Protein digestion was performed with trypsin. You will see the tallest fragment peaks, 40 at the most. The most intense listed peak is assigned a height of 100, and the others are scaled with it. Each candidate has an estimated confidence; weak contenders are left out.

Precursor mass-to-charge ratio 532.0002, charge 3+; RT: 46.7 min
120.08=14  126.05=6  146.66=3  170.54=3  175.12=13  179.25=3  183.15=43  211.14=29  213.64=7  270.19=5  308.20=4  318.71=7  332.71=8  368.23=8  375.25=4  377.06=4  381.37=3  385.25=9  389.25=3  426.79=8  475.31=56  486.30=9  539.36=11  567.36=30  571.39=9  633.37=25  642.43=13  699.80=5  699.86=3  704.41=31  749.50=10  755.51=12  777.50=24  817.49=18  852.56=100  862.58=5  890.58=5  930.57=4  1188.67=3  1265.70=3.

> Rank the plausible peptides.
LRSPLPLLAFTPLR
Probability: 99%

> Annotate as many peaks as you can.
Imm-F at 120.08, y1 at 175.12, internal PLP at 308.20, b6++ at 332.71, y3-NH3 at 368.23, y3 at 385.25, b7++ at 389.25, y4 at 486.30, a5 at 539.36, b5 at 567.36, y5 at 633.37, y6 at 704.41, a7 at 749.50, b7 at 777.50, y7 at 817.49, a8 at 862.58, b8 at 890.58, y8 at 930.57

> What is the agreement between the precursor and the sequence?
Theory gives m/z 531.9995; the error is then +1.3 ppm.

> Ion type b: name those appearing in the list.
b5, b6, b7 and b8.

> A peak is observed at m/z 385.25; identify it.
m/z: 385.25 | Ion: y3 | Description: the last 3 residues (PLR), charge 1+